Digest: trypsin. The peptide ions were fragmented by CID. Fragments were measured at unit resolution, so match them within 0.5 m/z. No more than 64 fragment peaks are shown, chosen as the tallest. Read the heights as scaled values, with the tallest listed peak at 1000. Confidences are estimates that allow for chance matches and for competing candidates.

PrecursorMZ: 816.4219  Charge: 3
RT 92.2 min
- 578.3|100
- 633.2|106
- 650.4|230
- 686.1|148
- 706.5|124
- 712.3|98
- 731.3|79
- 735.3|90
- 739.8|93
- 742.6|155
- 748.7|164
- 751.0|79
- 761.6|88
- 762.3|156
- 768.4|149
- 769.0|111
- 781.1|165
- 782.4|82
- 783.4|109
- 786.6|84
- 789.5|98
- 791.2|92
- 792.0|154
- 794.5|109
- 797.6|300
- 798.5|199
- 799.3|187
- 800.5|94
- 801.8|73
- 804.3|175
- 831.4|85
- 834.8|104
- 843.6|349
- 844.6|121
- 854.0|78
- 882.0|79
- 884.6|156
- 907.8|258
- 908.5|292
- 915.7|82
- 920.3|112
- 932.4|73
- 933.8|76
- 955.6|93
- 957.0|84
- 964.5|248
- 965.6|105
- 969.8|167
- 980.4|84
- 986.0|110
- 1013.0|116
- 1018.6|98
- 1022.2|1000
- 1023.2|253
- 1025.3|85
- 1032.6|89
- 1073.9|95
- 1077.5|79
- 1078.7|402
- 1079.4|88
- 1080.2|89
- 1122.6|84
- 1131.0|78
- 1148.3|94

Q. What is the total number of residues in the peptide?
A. It has 22 residues.

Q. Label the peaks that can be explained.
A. 1022.2 y18 2+ | 1078.7 y19 2+ | 843.6 y15 2+ | 797.6 y21 3+ | 964.5 y17 2+ | 650.4 y11 2+ | 762.3 b7 | 792.0 y14 2+ | 686.1 y12 2+ | 1018.6 y8 | 735.3 y13 2+

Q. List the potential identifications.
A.
1) GSFIDLECIVAGSHPISIQWFK (prob. 0.99)